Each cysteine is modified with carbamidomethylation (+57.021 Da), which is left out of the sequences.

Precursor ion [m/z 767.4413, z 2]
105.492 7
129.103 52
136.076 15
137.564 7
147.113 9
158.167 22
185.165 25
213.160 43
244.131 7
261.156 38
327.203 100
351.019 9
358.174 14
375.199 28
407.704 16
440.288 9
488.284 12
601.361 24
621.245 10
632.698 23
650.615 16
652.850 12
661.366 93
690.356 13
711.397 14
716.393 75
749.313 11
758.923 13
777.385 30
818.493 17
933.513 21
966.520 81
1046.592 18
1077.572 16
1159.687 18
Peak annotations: y1-H2O 129.103; y1 147.113; a2 185.165; b2 213.160; y2-NH3 244.131; y2 261.156; b3 327.203; y3-NH3 358.174; y3 375.199; b4 440.288; y4 488.284; y5 601.361; y11-NH3++ 652.850; y11++ 661.366; y6 716.393; precursor-NH3++ 758.923; b7 818.493; b8 933.513; b9 1046.592; y9-NH3 1077.572; b10 1159.687
Putative peptide: LVNLQHLDLLNNK (confidence 0.99)
Mods: none | Mass error: +0.4 ppm | Intensity explained: 70% | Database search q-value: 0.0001 | Protein's organism: Homo sapiens | Measured neutral mass: 1532.868 Da

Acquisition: The specimen is from Homo sapiens. Cleaved with trypsin. The mass spectrometer used for acquisition was Q Exactive. The peak lists were processed by MaxQuant, which moves fragments of known charge to their 1+ m/z.